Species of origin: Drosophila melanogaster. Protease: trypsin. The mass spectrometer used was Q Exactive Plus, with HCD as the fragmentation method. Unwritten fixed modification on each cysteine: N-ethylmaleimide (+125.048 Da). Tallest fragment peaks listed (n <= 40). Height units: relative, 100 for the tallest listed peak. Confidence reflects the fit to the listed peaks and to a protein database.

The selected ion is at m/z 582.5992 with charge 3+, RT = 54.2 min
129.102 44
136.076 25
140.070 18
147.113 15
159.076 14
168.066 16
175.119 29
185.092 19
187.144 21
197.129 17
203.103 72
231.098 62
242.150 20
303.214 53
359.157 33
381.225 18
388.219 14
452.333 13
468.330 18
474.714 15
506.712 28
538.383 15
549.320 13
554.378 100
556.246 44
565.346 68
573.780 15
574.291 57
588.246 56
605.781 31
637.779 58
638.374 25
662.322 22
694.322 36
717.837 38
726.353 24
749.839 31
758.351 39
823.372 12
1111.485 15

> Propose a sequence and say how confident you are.
TEQIVYM[Oxidation]M[Oxidation]GENDKR [99%]

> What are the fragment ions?
ion	m/z
y_1	175.119
y_2	303.214
y_8^2	506.712
y_9^2	588.246
y_10^2	637.779
y_11^2	694.322
y_12^2	758.351
b_2	231.098
b_3	359.157
y_8-CH4SO^2	474.714
y_9-CH4SO	1111.485
y_9-CH4SO^2	556.246
y_10-CH4SO^2	605.781
y_11-CH4SO^2	662.322
y_12-CH4SO^2	726.353
y_12-NH3^2	749.839
a_2	203.103
int(QI)	242.150
Y immonium	136.076

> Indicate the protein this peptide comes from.
Probable ATP-dependent RNA helicase DDX23 (Dmel\CG10333, Q9VJ74), residues 641 to 654; it is shared, with other genes numbering 1.

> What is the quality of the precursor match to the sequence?
The computed m/z is 582.5993; the error is therefore -0.1 ppm.

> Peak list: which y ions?
y1, y2, y8, y9, y10, y11 and y12.